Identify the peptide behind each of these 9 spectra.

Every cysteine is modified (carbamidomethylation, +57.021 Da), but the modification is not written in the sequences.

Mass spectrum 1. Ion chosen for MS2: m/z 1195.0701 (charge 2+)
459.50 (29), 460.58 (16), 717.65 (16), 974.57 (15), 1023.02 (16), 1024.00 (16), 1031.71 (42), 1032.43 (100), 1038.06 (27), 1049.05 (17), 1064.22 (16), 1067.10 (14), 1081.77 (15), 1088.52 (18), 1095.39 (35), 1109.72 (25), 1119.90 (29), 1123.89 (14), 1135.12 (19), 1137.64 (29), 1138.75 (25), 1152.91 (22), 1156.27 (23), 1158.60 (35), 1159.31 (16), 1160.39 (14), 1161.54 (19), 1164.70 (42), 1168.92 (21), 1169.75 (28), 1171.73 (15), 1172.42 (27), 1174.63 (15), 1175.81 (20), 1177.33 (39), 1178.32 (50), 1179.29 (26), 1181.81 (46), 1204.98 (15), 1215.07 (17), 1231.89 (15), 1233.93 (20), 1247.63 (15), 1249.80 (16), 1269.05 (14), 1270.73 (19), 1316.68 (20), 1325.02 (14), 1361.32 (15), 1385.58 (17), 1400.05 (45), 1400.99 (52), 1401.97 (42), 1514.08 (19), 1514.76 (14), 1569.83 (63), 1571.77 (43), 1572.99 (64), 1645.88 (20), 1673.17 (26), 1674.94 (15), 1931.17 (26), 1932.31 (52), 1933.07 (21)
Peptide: ADGFVVQTGDPAGPAEGFVDPGTGK
Reliability: highly likely
Runners-up: none
Theoretical neutral mass: 2388.1234 Da
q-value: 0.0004
Fragment annotation: 459.50 y5+; 1174.63 y12+; 1231.89 y13+; 1400.05 y15+; 1514.76 y16+; 1571.77 y17+; 1673.17 y18+; 717.65 b7+; 1158.60 b12+; 1569.83 b17+; 1931.17 b20+

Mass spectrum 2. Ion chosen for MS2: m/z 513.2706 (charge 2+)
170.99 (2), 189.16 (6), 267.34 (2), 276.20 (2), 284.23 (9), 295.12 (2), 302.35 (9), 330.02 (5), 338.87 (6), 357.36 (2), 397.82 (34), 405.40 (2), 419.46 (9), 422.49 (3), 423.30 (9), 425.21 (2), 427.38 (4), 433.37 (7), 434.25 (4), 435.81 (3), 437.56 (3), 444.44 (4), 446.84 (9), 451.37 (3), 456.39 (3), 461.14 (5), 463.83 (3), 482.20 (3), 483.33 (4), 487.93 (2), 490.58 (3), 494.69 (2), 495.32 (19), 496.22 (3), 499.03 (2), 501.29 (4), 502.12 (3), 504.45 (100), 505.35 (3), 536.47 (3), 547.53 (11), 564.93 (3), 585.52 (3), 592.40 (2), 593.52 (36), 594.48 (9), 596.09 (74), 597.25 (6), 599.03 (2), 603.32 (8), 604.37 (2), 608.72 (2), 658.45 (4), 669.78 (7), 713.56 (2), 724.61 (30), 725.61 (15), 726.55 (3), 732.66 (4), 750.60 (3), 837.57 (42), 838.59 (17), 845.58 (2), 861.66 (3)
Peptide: STLMGIFEK
Reliability: almost certain
Runners-up: none
Theoretical neutral mass: 1024.5263 Da
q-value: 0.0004
Fragment annotation: 276.20 y2+; 423.30 y3+; 536.47 y4+; 593.52 y5+; 724.61 y6+; 837.57 y7+; 419.46 y7++; 189.16 b2+; 302.35 b3+; 433.37 b4+; 603.32 b6+; 750.60 b7+; 284.23 b3-H2O+; 585.52 b6-H2O+; 504.45 parent-H2O++; 594.48 y5+ isotope; 604.37 b6+ isotope; 725.61 y6+ isotope; 838.59 y7+ isotope

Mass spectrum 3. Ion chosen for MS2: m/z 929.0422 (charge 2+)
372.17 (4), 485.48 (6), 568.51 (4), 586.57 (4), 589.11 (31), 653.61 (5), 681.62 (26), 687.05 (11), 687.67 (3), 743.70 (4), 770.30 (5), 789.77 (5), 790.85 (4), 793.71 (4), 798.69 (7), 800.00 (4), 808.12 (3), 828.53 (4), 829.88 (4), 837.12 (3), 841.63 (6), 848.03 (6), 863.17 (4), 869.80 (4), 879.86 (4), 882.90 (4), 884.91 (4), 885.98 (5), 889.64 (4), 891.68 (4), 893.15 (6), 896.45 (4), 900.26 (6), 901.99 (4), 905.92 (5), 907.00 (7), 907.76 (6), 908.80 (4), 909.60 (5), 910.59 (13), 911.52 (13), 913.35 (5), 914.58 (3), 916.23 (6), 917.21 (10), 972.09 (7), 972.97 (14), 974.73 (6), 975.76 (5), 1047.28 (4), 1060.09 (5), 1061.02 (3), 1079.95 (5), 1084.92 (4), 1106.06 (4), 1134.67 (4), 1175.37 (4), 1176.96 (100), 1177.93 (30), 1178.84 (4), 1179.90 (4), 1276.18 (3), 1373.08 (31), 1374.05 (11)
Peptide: LEELPVPPLAPDQVLVK
Reliability: almost certain
Runners-up: none
Theoretical neutral mass: 1856.0659 Da
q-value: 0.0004
Fragment annotation: 586.57 y5+; 798.69 y7+; 869.80 y8+; 1079.95 y10+; 1176.96 y11+; 589.11 y11++; 1373.08 y13+; 687.05 y13++; 743.70 y14++; 485.48 b4+; 681.62 b6+; 568.51 y5-H2O+; 653.61 a6+; 1177.93 y11+ isotope; 1374.05 y13+ isotope

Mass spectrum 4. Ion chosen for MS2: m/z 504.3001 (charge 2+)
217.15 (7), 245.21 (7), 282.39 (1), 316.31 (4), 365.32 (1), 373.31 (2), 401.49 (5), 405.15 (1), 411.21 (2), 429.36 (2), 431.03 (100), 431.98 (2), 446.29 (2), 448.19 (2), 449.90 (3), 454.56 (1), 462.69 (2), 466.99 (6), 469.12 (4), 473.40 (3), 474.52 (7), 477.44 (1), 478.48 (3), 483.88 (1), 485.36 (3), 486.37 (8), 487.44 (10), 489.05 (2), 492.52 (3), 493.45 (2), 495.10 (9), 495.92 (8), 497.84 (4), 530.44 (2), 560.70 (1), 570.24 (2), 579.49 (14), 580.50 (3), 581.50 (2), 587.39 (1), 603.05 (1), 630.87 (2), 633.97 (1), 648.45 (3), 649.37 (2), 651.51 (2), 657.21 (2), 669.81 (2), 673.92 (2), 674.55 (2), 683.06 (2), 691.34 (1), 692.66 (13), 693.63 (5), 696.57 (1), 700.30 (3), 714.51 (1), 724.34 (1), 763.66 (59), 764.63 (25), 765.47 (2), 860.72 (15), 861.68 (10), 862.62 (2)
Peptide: FPALTLAFK
Reliability: almost certain
Runners-up: none
Theoretical neutral mass: 1006.5852 Da
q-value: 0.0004
Fragment annotation: 478.48 y4+; 579.49 y5+; 692.66 y6+; 763.66 y7+; 860.72 y8+; 431.03 y8++; 245.21 b2+; 316.31 b3+; 861.68 b8+; 674.55 y6-H2O+; 401.49 a4+; 580.50 y5+ isotope; 693.63 y6+ isotope; 764.63 y7+ isotope; 862.62 b8+ isotope

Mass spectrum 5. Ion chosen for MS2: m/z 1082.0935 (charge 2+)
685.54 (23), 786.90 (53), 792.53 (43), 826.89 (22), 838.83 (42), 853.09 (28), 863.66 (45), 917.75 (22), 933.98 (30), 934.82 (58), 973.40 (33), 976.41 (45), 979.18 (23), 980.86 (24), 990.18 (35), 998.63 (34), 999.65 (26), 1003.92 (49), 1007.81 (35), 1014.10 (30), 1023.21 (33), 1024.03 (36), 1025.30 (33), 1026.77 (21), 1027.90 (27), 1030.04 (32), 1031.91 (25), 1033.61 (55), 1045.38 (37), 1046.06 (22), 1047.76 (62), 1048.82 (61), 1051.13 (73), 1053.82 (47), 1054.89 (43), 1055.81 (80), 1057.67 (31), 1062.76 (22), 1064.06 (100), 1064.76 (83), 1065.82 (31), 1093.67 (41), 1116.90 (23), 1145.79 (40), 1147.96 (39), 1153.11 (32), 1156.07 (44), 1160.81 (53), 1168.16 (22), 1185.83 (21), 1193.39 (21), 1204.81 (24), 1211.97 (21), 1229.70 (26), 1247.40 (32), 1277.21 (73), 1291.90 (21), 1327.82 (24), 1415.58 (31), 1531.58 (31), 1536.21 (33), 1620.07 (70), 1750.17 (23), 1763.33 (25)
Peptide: VDQATLFDLILAANYLNIR
Reliability: highly likely
Runners-up: none
Theoretical neutral mass: 2162.1736 Da
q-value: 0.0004
Fragment annotation: 792.53 y6+; 863.66 y7+; 1047.76 y9+; 1160.81 y10+; 1536.21 y13+; 1750.17 y15+; 1229.70 b11+

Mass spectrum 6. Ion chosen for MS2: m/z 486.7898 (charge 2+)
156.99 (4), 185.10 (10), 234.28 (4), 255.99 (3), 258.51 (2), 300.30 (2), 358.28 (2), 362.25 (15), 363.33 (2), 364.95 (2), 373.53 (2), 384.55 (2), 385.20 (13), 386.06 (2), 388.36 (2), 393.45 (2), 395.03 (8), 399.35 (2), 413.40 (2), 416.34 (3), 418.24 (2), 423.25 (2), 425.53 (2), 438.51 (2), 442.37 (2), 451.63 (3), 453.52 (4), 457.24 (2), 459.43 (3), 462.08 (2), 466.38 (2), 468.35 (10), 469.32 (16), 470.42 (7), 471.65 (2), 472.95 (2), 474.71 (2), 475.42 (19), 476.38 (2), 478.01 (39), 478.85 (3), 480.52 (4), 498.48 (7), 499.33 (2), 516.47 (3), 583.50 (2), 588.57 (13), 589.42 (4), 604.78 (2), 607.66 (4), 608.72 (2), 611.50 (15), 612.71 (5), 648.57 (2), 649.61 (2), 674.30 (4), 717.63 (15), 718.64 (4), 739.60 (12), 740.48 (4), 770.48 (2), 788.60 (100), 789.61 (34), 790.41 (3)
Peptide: AIAELLQSK
Reliability: almost certain
Runners-up: none
Theoretical neutral mass: 971.5651 Da
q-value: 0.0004
Fragment annotation: 234.28 y2+; 362.25 y3+; 475.42 y4+; 588.57 y5+; 717.63 y6+; 788.60 y7+; 185.10 b2+; 385.20 b4+; 498.48 b5+; 611.50 b6+; 739.60 b7+; 480.52 b5-H2O+; 478.01 parent-H2O++; 363.33 y3+ isotope; 386.06 b4+ isotope; 476.38 y4+ isotope; 499.33 b5+ isotope; 589.42 y5+ isotope; 718.64 y6+ isotope; 740.48 b7+ isotope; 789.61 y7+ isotope

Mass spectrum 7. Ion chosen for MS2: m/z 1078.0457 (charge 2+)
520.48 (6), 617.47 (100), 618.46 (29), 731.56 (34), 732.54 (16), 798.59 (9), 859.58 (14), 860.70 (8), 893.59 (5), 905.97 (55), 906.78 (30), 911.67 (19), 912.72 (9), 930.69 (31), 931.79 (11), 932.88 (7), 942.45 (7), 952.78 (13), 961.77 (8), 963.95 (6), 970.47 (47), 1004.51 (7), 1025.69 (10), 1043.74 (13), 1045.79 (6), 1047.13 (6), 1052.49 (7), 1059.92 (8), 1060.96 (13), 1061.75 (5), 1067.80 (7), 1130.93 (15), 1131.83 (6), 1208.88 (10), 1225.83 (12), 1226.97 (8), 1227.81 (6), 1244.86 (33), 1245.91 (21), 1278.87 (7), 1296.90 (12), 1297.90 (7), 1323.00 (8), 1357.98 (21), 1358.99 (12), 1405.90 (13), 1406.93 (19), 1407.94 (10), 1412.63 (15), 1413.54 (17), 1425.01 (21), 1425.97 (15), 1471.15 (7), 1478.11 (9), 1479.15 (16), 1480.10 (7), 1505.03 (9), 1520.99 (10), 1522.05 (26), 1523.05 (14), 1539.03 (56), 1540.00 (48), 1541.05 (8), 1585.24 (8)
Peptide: TDPDAANLINSLAQNPPTFR
Reliability: almost certain
Runners-up: none
Theoretical neutral mass: 2154.0705 Da
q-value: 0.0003
Fragment annotation: 520.48 y4+; 617.47 y5+; 731.56 y6+; 859.58 y7+; 930.69 y8+; 1043.74 y9+; 1130.93 y10+; 1244.86 y11+; 1357.98 y12+; 1471.15 y13+; 1585.24 y14+; 970.47 y18++; 798.59 b8+; 911.67 b9+; 1025.69 b10+; 1225.83 b12+; 1296.90 b13+; 1425.01 b14+; 1539.03 b15+; 893.59 b9-H2O+; 1208.88 b12-NH3+; 1278.87 b13-H2O+; 1406.93 b14-H2O+; 1520.99 b15-H2O+; 1522.05 b15-NH3+; 618.46 y5+ isotope; 732.54 y6+ isotope; 860.70 y7+ isotope; 912.72 b9+ isotope; 931.79 y8+ isotope; 1131.83 y10+ isotope; 1245.91 y11+ isotope; 1297.90 b13+ isotope; 1358.99 y12+ isotope; 1407.94 b14-H2O+ isotope; 1425.97 b14+ isotope; 1523.05 b15-NH3+ isotope; 1540.00 b15+ isotope

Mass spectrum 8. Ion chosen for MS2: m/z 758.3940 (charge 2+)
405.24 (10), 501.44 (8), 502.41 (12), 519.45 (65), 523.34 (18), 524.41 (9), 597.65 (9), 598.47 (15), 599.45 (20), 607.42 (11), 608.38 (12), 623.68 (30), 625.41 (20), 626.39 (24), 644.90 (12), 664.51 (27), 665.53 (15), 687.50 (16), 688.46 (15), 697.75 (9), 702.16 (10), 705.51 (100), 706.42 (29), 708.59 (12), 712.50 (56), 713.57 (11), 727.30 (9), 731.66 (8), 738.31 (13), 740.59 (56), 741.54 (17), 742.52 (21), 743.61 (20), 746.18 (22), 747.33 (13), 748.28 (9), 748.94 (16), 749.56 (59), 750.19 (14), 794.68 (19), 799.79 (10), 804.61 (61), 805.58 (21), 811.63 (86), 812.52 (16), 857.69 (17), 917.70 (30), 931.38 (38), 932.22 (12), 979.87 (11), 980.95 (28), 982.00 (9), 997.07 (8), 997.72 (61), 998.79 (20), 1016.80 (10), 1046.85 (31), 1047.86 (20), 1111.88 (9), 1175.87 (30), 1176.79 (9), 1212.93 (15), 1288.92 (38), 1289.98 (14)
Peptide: NILEEIVWNTER
Reliability: almost certain
Runners-up: none
Theoretical neutral mass: 1514.7729 Da
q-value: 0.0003
Fragment annotation: 405.24 y3+; 519.45 y4+; 705.51 y5+; 804.61 y6+; 917.70 y7+; 1046.85 y8+; 1175.87 y9+; 1288.92 y10+; 599.45 b5+; 712.50 b6+; 811.63 b7+; 997.72 b8+; 1111.88 b9+; 1212.93 b10+; 501.44 y4-H2O+; 502.41 y4-NH3+; 687.50 y5-H2O+; 794.68 b7-NH3+; 749.56 parent-H2O++; 706.42 y5+ isotope; 713.57 b6+ isotope; 805.58 y6+ isotope; 812.52 b7+ isotope; 998.79 b8+ isotope; 1047.86 y8+ isotope; 1176.79 y9+ isotope; 1289.98 y10+ isotope

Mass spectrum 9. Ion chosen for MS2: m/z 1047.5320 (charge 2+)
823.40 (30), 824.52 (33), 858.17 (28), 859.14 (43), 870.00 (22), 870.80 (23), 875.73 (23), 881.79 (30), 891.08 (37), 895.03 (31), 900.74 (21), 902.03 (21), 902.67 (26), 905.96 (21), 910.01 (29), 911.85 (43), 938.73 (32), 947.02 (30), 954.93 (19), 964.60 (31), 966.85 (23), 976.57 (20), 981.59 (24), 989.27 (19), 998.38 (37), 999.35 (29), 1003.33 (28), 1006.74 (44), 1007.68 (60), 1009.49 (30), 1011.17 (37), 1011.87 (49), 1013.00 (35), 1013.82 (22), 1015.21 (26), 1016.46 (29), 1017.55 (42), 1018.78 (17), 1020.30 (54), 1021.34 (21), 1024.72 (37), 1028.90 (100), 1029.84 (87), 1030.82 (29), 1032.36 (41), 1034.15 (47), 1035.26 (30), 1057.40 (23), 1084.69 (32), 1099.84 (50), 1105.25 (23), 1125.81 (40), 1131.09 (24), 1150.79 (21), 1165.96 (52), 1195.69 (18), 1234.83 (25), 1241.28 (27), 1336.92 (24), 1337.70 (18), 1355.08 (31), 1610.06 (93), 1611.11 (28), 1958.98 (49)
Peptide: ITAQAPASAAIAFGSEM[Oxidation]SGGIK
Reliability: highly likely
Runners-up: none
Theoretical neutral mass: 2093.0463 Da
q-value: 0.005
Fragment annotation: 824.52 y8+; 881.79 y9+; 1028.90 y10+; 1099.84 y11+; 1355.08 y14+; 1610.06 y17+; 1336.92 y14-H2O+; 1611.11 y17+ isotope

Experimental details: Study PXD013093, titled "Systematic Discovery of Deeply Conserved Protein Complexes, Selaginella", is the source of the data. The sample under study is from Selaginella moellendorffii. Proteins were cut into peptides with trypsin. The instrument in this experiment was Orbitrap Fusion Lumos. Fragment m/z values are accurate only to about 0.5.